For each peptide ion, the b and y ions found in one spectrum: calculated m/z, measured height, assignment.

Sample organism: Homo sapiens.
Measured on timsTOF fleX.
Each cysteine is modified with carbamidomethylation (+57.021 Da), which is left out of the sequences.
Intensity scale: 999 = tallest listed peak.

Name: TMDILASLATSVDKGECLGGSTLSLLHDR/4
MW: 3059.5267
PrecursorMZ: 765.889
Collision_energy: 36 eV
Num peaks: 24
348.122 705 b3
427.205 483 y3
427.248 450 y7(2+)
461.206 999 b4
540.289 438 y4
574.291 333 b5
645.328 78 b6
653.373 424 y5
732.360 457 b7
740.405 561 y6
853.489 359 y7
871.946 653 y16(2+)
916.481 150 b9
954.537 392 y8
978.994 640 y18(2+)
1022.510 313 y19(2+)
1041.569 359 y9
1073.034 372 y20(2+)
1098.590 561 y10
1108.552 300 y21(2+)
1155.612 457 y11
1208.610 450 y23(2+)
1268.696 144 y12
1428.726 346 y13

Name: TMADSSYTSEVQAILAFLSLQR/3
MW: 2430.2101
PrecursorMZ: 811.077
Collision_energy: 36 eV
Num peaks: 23
303.178 157 y2
304.133 297 b3
416.262 475 y3
417.745 491 y7(2+)
419.159 324 b4
503.294 475 y4
506.192 502 b5
593.224 297 b6
616.378 491 y5
630.377 410 y11(2+)
679.911 265 y12(2+)
756.287 167 b7
763.446 594 y6
834.483 999 y7
857.335 113 b8
947.567 864 y8
1060.651 378 y9
1073.409 308 b10
1100.068 373 y20(2+)
1131.688 340 y10
1172.478 124 b11
1259.747 362 y11
1371.573 340 b13

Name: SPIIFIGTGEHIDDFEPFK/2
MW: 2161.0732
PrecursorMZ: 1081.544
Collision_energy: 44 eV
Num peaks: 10
391.234 999 y3
411.260 350 b4
558.329 319 b5
671.413 793 b6
728.434 443 b7
782.372 494 y6
829.482 525 b8
1276.584 536 y10
1434.654 113 y12
1491.675 113 y13

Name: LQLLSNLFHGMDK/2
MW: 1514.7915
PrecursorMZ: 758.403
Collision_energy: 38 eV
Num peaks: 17
242.150 591 b2
262.140 408 y2
355.234 999 b3
393.180 547 y3
450.202 515 y4
468.318 415 b4
587.261 427 y5
734.329 434 y6
782.477 465 b7
847.413 635 y7
961.456 446 y8
1048.488 390 y9
1066.604 584 b9
1161.572 371 y10
1254.666 226 b11
1274.656 358 y11
1369.693 132 b12

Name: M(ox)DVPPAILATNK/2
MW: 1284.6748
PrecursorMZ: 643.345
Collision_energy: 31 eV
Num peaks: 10
263.070 387 b2
362.138 821 b3
362.203 999 y3
459.191 511 b4
740.365 697 b7
827.499 434 y8
924.486 356 b9
924.551 441 y9
1023.620 364 y10
1025.534 542 b10

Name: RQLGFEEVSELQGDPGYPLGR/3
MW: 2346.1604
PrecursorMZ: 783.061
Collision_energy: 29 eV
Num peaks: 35
380.211 636 y7(2+)
437.725 278 y8(2+)
442.277 701 y4
455.272 267 b4
466.235 282 y9(2+)
480.251 414 b8(2+)
523.767 282 b9(2+)
530.265 686 y10(2+)
586.807 474 y11(2+)
588.288 383 b10(2+)
602.341 121 b5
605.341 807 y5
644.830 424 b11(2+)
662.362 479 y6
694.844 590 y13(2+)
708.859 469 b12(2+)
737.370 288 b13(2+)
744.378 540 y14(2+)
759.415 656 y7
794.884 585 b14(2+)
843.410 363 b15(2+)
860.426 373 b7
871.921 358 b16(2+)
874.442 247 y8
931.463 999 y9
953.453 858 b17(2+)
959.495 242 b8
1046.526 156 b9
1058.521 605 b19(2+)
1059.522 182 y10
1172.606 257 y11
1175.569 368 b10
1288.653 379 b11
1388.680 55 y13
1588.760 141 b14